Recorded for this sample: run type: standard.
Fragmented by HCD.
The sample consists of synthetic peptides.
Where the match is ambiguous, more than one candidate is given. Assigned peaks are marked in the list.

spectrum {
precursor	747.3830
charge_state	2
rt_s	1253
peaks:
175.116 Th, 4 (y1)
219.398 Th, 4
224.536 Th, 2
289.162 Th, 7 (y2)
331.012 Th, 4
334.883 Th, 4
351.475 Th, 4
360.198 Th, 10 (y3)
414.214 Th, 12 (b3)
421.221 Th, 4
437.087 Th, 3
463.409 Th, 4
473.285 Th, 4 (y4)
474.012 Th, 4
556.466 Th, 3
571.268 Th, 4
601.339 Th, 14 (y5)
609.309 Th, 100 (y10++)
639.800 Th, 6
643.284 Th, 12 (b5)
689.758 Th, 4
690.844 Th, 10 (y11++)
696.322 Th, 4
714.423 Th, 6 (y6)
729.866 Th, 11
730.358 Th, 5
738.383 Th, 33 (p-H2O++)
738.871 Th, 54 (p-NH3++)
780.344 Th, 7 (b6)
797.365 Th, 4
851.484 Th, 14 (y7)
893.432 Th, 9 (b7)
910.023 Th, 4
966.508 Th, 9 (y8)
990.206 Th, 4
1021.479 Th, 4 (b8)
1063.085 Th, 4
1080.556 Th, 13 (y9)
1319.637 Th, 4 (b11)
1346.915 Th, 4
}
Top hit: LYHNDHIQIANR (almost certain, 99%)
PTMs: none | Formula: C65H100N22O19 | Intensity explained: 78%